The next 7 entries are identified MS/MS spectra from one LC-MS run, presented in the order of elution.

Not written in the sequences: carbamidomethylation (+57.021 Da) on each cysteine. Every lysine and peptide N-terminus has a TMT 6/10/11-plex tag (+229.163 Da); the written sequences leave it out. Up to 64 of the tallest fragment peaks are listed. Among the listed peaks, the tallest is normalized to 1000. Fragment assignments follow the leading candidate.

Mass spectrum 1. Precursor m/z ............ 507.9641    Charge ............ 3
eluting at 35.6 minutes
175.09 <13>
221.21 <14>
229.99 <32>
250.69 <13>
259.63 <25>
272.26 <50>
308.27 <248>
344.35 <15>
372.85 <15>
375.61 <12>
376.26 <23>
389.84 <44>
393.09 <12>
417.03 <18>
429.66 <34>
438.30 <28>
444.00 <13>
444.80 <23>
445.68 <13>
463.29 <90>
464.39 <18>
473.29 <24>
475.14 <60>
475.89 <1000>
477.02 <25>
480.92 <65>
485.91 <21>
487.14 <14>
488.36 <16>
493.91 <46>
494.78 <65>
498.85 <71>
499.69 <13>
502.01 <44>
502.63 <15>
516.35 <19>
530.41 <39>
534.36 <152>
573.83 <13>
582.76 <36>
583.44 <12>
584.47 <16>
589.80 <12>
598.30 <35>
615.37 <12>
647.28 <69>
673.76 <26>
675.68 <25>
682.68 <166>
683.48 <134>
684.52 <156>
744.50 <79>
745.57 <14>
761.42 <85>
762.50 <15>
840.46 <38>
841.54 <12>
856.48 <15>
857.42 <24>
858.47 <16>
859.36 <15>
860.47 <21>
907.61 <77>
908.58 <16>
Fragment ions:
m/z 376.26: y1 +K
m/z 463.29: y2 +S
m/z 534.36: y3 +A
m/z 744.50: y5 +PL
m/z 907.61: y6 +Y
m/z 308.27: b3++ +NRD
m/z 389.84: b4++ +Y
m/z 438.30: b5++ +P
m/z 494.78: b6++ +L
m/z 530.41: b7++ +A
m/z 598.30: b3-NH3
m/z 761.42: b4-NH3
m/z 857.42: b5-H2O
m/z 464.39: y2 iso1
m/z 745.57: y5 iso1
m/z 762.50: b4-NH3 iso1
m/z 908.58: y6 iso1
What it could be:
* NRDYPLASK: 0.99
Molecular formula: C62[13C]8H114N16[15N]2O19 | Precursor neutral mass: 1520.870 Da | Order not shown by the fragments: N1-D3

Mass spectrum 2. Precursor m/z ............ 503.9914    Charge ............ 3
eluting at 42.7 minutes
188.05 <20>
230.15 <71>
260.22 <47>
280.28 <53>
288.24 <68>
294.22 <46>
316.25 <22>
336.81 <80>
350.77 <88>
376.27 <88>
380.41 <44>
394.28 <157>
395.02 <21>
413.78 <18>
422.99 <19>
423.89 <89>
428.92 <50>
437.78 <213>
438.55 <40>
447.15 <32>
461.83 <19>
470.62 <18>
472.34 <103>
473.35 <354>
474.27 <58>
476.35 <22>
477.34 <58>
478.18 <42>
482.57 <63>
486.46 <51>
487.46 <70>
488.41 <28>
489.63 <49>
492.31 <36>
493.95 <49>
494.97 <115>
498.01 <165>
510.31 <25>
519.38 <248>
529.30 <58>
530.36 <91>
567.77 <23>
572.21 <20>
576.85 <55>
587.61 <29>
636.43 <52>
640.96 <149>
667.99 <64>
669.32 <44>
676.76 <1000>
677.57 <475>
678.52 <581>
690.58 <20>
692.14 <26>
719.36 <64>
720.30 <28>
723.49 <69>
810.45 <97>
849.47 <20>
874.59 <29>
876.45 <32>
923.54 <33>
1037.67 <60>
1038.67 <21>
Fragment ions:
m/z 376.27: y1 +K
m/z 473.35: y2 +P
m/z 636.43: y3 +Y
m/z 723.49: y4 +S
m/z 810.45: y5 +S
m/z 923.54: y6 +L
m/z 294.22: b1++ +K
m/z 350.77: b2++ +L
m/z 394.28: b3++ +S
m/z 874.59: b4 +S
m/z 437.78: b4++
m/z 1037.67: b5 +Y
m/z 519.38: b5++
m/z 498.01: p-H2O+++
m/z 474.27: y2 iso1
m/z 1038.67: b5 iso1
What it could be:
* KLSSYPK: 0.99
Molecular formula: C62[13C]12H123N12[15N]3O17 | From protein: Protein ELYS (AHCTF1, Q8WYP5) | Precursor neutral mass: 1508.952 Da | Order not shown by the fragments: none

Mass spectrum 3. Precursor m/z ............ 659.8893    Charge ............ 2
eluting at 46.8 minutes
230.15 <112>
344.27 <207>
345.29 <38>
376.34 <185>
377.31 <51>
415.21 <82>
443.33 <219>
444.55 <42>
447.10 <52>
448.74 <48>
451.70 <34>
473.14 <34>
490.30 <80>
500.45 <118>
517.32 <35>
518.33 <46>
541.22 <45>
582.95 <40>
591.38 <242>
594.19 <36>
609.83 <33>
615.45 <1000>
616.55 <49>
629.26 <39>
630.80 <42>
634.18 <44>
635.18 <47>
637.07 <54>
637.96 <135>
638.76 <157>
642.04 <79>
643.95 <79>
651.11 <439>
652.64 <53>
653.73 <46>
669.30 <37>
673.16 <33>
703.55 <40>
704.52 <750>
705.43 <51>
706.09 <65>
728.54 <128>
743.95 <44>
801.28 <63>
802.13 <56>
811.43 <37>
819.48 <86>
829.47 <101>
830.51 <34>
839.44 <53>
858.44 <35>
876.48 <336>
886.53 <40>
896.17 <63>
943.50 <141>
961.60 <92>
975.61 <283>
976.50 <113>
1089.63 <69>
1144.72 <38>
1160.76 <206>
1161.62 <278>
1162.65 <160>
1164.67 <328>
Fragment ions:
m/z 376.34: y1 +K
m/z 490.30: y2 +N
m/z 591.38: y3 +T
m/z 704.52: y4 +I
m/z 819.48: y5 +D
m/z 876.48: y6 +G
m/z 975.61: y7 +V
m/z 344.27: b1 +N
m/z 443.33: b2 +V
m/z 500.45: b3 +G
m/z 615.45: b4 +D
m/z 728.54: b5 +I
m/z 829.47: b6 +T
m/z 943.50: b7 +N
m/z 858.44: y6-H2O
m/z 811.43: b6-H2O
m/z 415.21: a2
m/z 651.11: p-H2O++
m/z 377.31: y1 iso1
m/z 616.55: b4 iso1
m/z 705.43: y4 iso1
m/z 830.51: b6 iso1
m/z 976.50: y7 iso1
What it could be:
* NVGDITNK: 0.99
Molecular formula: C51[13C]8H101N13[15N]2O18 | From protein: Coiled-coil domain-containing protein R3HCC1L (R3HCC1L, Q7Z5L2) | Precursor neutral mass: 1317.764 Da | Order not shown by the fragments: none

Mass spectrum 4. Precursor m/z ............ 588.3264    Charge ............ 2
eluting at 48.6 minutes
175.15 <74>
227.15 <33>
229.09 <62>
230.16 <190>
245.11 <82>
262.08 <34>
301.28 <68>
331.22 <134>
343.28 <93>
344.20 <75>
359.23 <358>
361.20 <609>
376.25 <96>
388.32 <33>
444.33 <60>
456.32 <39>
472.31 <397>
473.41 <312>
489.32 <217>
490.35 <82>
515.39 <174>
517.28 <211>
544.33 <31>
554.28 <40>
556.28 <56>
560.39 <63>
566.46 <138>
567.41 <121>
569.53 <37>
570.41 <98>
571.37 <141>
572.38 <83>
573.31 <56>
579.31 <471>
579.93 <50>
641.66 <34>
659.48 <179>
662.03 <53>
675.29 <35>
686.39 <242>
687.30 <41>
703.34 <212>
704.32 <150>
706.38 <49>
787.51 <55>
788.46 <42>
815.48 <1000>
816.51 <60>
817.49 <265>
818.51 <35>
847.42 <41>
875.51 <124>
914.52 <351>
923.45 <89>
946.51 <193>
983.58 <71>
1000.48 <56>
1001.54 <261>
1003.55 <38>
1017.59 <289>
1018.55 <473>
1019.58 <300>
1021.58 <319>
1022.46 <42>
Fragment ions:
m/z 175.15: y1 +R
m/z 262.08: y2 +S
m/z 361.20: y3 +V
m/z 704.32: y6 +DVE
m/z 817.49: y7 +L
m/z 359.23: b1 +E
m/z 472.31: b2 +L
m/z 686.39: b4 +DV
m/z 815.48: b5 +E
m/z 914.52: b6 +V
m/z 1001.54: b7 +S
m/z 245.11: y2-NH3
m/z 343.28: y3-H2O
m/z 571.37: y5-H2O
m/z 983.58: b7-H2O
m/z 331.22: a1
m/z 444.33: a2
m/z 787.51: a5
m/z 579.31: p-H2O++
m/z 816.51: b5 iso1
m/z 818.51: y7 iso1
What it could be:
* ELDVEVSR: 0.99
Molecular formula: C47[13C]4H87N12[15N]O18 | From protein: Periplakin (PPL, O60437) | Precursor neutral mass: 1174.638 Da | Order not shown by the fragments: D3-V4

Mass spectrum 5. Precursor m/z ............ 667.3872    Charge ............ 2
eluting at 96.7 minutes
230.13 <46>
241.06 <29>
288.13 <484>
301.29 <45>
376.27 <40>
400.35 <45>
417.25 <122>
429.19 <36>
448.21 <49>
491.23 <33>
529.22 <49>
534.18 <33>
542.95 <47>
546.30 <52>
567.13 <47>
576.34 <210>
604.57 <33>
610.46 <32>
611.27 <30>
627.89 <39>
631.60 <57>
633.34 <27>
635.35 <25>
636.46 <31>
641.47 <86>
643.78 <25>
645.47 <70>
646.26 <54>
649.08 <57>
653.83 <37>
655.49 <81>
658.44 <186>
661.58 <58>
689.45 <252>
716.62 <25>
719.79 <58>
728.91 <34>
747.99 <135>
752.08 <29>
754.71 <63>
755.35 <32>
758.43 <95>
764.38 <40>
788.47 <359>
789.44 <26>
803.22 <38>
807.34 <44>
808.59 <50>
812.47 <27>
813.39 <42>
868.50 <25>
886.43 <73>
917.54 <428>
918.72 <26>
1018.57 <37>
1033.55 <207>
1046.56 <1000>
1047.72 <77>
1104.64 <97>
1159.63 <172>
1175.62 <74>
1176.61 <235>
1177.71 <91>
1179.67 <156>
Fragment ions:
m/z 288.13: y2 +IR
m/z 417.25: y3 +E
m/z 546.30: y4 +E
m/z 645.47: y5 +V
m/z 758.43: y6 +L
m/z 886.43: y7 +Q
m/z 1033.55: y8 +F
m/z 301.29: b1 +A
m/z 448.21: b2 +F
m/z 576.34: b3 +Q
m/z 689.45: b4 +L
m/z 788.47: b5 +V
m/z 917.54: b6 +E
m/z 1046.56: b7 +E
m/z 1159.63: b8 +I
m/z 529.22: y4-NH3
m/z 868.50: y7-H2O
m/z 1018.57: a7
m/z 658.44: p-H2O++
m/z 789.44: b5 iso1
m/z 918.72: b6 iso1
m/z 1047.72: b7 iso1
What it could be:
* AFQLVEEIR: 0.99
Molecular formula: C58[13C]4H101N14[15N]O17 | From protein: Sterol regulatory element-binding protein cleavage-activating protein (SCAP, Q12770) | Precursor neutral mass: 1332.760 Da | Order not shown by the fragments: none

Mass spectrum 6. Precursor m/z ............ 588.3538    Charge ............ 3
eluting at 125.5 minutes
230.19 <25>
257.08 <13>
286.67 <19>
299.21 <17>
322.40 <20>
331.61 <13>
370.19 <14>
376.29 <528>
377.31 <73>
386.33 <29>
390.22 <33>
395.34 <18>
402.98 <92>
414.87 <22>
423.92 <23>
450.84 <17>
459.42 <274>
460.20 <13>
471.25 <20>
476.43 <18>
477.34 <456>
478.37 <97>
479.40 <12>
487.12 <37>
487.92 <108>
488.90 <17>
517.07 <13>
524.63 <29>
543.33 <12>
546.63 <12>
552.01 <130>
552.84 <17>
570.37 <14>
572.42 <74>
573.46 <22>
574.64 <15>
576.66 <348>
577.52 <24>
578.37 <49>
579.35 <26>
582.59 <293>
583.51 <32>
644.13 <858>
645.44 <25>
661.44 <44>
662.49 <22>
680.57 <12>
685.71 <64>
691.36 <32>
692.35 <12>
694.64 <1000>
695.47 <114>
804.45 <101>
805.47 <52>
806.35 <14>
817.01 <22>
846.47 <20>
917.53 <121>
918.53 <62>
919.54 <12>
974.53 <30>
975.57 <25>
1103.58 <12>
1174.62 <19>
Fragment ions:
m/z 376.29: y1 +K
m/z 477.34: y2 +T
m/z 661.44: y4 +AL
m/z 846.47: y6 +GQ
m/z 423.92: y6++
m/z 691.36: b4
m/z 804.45: b5 +L
m/z 402.98: b5++
m/z 917.53: b6 +L
m/z 459.42: b6++
m/z 974.53: b7 +G
m/z 487.92: b7++
m/z 552.01: b8++ +Q
m/z 644.13: b10++ +AL
m/z 694.64: b11++ +T
m/z 572.42: y3-H2O
m/z 414.87: y6-H2O++
m/z 578.37: b9-H2O++
m/z 582.59: p-H2O+++
m/z 377.31: y1 iso1
m/z 478.37: y2 iso1
m/z 662.49: y4 iso1
m/z 692.35: b4 iso1
m/z 805.47: b5 iso1
m/z 918.53: b6 iso1
What it could be:
* AFENLLGQALTK: 0.99
Molecular formula: C75[13C]8H137N17[15N]2O22 | From protein: LIM domain only protein 7 (LMO7, Q8WWI1) | Precursor neutral mass: 1762.040 Da | Order not shown by the fragments: A1-N4, A9-L10

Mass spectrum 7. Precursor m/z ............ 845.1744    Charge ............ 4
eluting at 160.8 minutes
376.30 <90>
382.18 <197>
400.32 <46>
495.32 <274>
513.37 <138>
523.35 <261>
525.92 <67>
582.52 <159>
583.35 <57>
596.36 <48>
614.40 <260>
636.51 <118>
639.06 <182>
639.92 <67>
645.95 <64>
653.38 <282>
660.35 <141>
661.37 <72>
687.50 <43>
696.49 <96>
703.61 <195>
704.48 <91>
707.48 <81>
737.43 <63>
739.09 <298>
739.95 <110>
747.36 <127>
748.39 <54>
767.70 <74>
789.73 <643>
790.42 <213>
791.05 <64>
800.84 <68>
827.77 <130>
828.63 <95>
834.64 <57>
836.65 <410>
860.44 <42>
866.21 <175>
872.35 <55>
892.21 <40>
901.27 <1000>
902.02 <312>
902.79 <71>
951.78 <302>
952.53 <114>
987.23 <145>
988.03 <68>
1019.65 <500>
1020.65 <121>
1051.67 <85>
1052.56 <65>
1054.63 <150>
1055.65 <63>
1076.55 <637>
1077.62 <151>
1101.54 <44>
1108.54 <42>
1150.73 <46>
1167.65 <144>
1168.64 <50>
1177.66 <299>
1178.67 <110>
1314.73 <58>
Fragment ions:
m/z 747.36: y7
m/z 860.44: y8 +L
m/z 901.27: y17++
m/z 951.78: y18++ +T
m/z 987.23: y19++ +A
m/z 1051.67: y20++ +E
m/z 582.52: b9++
m/z 639.06: b10++ +L
m/z 739.09: b12++ +EA
m/z 789.73: b13++ +T
m/z 400.32: b2-H2O
m/z 1150.73: b20-H2O++
m/z 748.39: y7 iso1
What it could be:
* MGMEAVMALLEATPDTPACVVTLSGNQSVR: 0.90
Molecular formula: C139[13C]4H242N37[15N]O47S4 | From protein: ATP-dependent 6-phosphofructokinase, liver type (PFKL, P17858) | Precursor neutral mass: 3376.668 Da | Order not shown by the fragments: M1-L9, P14-T22, S24-R30

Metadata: Organism: Homo sapiens. The digesting enzyme was trypsin. MS instrument: Orbitrap Fusion Lumos | fragmentation: CID. Fragment m/z values are accurate only to about 0.5.